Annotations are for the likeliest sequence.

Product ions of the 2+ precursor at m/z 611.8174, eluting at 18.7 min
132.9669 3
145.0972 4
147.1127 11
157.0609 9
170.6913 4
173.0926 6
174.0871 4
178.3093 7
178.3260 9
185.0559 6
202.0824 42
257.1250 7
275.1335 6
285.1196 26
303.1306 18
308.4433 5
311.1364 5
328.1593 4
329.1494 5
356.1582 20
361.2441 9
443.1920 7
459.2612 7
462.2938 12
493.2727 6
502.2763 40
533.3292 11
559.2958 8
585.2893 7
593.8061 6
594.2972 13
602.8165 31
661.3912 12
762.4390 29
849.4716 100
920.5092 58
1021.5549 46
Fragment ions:
147.1127 → y1 +K
361.2441 → y3 +TI
462.2938 → y4 +T
533.3292 → y5 +A
661.3912 → y6 +Q
762.4390 → y7 +T
849.4716 → y8 +S
920.5092 → y9 +A
1021.5549 → y10 +T
202.0824 → b2 +SN
303.1306 → b3 +T
502.2763 → y10-H2O++
559.2958 → y11-H2O++
185.0559 → b2-NH3
285.1196 → b3-H2O
356.1582 → b4-H2O
443.1920 → b5-H2O
174.0871 → a2
275.1335 → a3
602.8165 → parent-H2O++
145.0972 → internal-TA-CO
173.0926 → internal-TA
Sequences that fit:
1) SNTASTQATTIK - almost certain
Monoisotopic mass: 1221.6201 Da
Intensity explained: 84%
Backbone bonds with an ion: 9 of 11
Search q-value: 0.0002
Precursor neutral mass: 1221.620 Da
Order not fixed by the main ion series: S1-N2, T10-I11

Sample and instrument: Organisms in this study: Yarrowia lipolytica and Rhodotorula toruloides. The sample: strain: IFO0880; material: cells; method: label-free data-dependent acquisition, Orbitrap Fusion Lumos. The enzyme used for digestion was trypsin. Which fragmentation method? HCD.